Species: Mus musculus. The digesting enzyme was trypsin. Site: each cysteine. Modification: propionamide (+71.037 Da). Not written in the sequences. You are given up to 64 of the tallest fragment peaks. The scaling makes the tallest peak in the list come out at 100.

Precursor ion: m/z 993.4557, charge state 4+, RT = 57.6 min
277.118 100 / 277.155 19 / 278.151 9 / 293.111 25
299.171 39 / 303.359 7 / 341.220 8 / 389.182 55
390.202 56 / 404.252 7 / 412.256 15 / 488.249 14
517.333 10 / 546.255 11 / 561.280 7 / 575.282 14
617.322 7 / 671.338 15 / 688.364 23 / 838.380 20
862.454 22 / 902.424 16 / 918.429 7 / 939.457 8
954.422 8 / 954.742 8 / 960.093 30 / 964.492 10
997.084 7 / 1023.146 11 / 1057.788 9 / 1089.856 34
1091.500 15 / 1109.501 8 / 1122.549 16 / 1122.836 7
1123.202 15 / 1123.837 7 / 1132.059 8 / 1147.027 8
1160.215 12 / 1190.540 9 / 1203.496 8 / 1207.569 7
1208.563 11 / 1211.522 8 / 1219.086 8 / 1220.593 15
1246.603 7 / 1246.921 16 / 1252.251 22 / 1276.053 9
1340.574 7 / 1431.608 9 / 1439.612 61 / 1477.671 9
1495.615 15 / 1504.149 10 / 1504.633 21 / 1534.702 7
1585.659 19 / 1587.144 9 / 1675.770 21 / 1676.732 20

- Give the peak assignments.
  404.252 -> y3 +KEK, 517.333 -> y4 +L, 862.454 -> y7 +SEE, 1675.770 -> y14, 838.380 -> y14 2+, 902.424 -> y15 2+ +K, 1147.027 -> y18 2+ +CEW, 1211.522 -> y19 2+ +E, 1276.053 -> y20 2+ +E, 1340.574 -> y21 2+ +E, 1439.612 -> y23 2+ +PT, 960.093 -> y23 3+, 1504.149 -> y24 2+ +E, 1585.659 -> y25 2+ +Y, 277.118 -> b2 +FE, 390.202 -> b3 +I, 617.322 -> b5 +IN, 688.364 -> b6 +A, 1495.615 -> y24-NH3 2+, 671.338 -> b6-NH3, 277.155 -> IY internal, 293.111 -> YE internal, 299.171 -> INA internal, 341.220 -> IIN internal, 412.256 -> IINA internal

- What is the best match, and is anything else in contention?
  FEIINAIYEPTEEECEWKPDEEDEVSEELKEK (0.99)

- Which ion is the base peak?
  The peak at m/z 277.118 belongs to b2, i.e. the first 2 residues (FE), charge 1+.

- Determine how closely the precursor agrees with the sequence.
  Against the calculated m/z of 993.4542, the error is +1.5 ppm.